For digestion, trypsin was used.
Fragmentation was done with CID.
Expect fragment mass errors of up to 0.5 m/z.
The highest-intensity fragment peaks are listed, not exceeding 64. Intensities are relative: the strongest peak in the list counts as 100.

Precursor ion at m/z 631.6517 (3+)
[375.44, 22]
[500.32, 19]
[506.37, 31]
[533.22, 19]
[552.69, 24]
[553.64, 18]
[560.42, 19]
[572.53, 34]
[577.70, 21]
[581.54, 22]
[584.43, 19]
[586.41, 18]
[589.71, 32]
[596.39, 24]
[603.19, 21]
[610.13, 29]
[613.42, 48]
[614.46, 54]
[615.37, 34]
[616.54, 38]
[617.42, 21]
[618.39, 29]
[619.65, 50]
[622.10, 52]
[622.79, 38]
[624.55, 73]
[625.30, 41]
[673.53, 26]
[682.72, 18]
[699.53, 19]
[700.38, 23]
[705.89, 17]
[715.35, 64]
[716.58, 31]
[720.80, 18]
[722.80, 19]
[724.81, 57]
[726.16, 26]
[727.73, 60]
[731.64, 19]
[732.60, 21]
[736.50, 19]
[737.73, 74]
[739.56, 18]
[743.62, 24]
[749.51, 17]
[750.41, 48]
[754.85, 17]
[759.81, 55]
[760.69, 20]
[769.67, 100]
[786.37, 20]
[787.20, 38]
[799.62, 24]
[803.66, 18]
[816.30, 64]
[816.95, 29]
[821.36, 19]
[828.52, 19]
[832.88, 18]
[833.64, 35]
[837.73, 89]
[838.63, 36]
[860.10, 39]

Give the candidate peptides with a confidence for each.
1. NIQLFVLDEADEMLSR	very strong, 99%

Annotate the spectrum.
375.44 y3, 506.37 y4, 533.22 y9^2+, 572.53 b10^2+, 589.71 y10^2+, 616.54 b5, 618.39 y5-NH3, 715.35 b6, 750.41 y6, 759.81 b13^2+, 769.67 y13^2+, 821.36 y7, 828.52 b7, 833.64 y14^2+, 860.10 b15^2+

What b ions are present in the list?
b5, b6, b7, b10, b13 and b15.

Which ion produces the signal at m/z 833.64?
Peak at m/z 833.64, assigned y14^2+: the last 14 residues (QLFVLDEADEMLSR), charge 2+.

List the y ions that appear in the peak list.
y3, y4, y6, y7, y9, y10, y13 and y14.